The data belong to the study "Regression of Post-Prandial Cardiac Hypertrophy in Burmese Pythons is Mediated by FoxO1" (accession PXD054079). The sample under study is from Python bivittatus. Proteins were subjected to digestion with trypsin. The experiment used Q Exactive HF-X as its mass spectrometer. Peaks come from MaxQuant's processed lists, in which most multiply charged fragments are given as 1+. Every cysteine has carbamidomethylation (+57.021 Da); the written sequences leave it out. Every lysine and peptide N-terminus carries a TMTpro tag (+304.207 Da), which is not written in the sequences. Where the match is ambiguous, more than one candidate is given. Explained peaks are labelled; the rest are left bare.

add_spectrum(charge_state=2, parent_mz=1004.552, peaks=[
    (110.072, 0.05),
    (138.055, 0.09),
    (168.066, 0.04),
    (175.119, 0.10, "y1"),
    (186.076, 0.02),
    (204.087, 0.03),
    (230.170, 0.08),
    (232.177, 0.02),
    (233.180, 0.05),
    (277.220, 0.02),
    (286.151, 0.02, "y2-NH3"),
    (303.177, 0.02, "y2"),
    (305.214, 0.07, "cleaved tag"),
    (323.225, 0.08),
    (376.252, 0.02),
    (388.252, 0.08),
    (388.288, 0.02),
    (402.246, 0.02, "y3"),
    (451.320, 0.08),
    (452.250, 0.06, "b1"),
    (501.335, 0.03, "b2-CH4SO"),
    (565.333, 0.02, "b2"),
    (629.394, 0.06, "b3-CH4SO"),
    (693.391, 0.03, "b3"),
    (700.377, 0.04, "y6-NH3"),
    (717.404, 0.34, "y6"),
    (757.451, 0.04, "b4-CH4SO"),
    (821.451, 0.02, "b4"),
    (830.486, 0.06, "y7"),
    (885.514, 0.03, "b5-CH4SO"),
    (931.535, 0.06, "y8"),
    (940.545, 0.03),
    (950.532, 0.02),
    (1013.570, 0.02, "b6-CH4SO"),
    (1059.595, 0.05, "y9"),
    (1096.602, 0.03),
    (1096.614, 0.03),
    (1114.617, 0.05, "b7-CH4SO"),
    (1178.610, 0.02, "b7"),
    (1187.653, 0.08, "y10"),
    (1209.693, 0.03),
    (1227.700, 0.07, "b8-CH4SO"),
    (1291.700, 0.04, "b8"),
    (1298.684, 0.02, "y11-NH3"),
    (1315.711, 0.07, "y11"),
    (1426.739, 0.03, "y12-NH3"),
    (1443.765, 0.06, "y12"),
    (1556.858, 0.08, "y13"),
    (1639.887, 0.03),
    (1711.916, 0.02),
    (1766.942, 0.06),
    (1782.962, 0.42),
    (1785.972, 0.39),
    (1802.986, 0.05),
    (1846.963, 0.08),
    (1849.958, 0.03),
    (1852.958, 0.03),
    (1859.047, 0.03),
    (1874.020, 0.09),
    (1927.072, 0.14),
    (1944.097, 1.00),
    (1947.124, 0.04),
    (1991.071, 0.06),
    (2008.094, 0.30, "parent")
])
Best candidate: M[Oxidation]LQQQQTIPAFVQR [99%]
PTMs: oxidation on M1 | Chemical formula: C82[13C]7H147N23[15N]2O25S | Calculated monoisotopic mass: 2007.0896 Da | Matched intensity: 37% | Bond coverage: 11 of 13 | Species: Python bivittatus